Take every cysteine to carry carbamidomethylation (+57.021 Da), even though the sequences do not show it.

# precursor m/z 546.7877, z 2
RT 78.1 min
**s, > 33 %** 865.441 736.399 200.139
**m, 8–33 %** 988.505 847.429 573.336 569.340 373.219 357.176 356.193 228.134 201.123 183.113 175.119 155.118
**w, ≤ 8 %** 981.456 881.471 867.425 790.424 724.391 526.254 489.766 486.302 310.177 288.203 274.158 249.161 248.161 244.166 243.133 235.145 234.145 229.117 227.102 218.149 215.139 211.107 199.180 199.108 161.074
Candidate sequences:
- NIEYSIPTR, 99%
Mods: none; Chemical formula: C48H77N13O16; Monoisotopic mass: 1091.5611 Da; Mass error: -0.3 ppm; Cleavage: one end was not made by the enzyme
Marked peaks: y(1) at 175.119 | y(3) at 373.219 | y(4) at 486.302 | y(5) at 573.336 | y(6) at 736.399 | y(7) at 865.441 | y(8)^2 at 489.766 | b(2) at 228.134 | b(3) at 357.176 | y(3)-17 at 356.193 | y(4)-17^2 at 235.145 | y(7)-18 at 847.429 | b(2)-17 at 211.107 | a(2) at 200.139 | SI-18 internal at 183.113 | PT internal at 199.108 | SI internal at 201.123 | IE-28 internal at 215.139 | IE internal at 243.133

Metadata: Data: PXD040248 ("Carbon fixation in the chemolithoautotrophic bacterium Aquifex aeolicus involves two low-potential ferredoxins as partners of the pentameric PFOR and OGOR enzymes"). The material is from Aquifex aeolicus. Conditions of this sample: strain: VF5; material: cells; medium: SME mineral medium with thiosulfate under H2/CO2; time: late exponential phase; extract: total protein extract (5% SDS), S-Trap digestion. Proteins were digested with trypsin. Mass spectrometer: Q Exactive. Fragmentation method: HCD.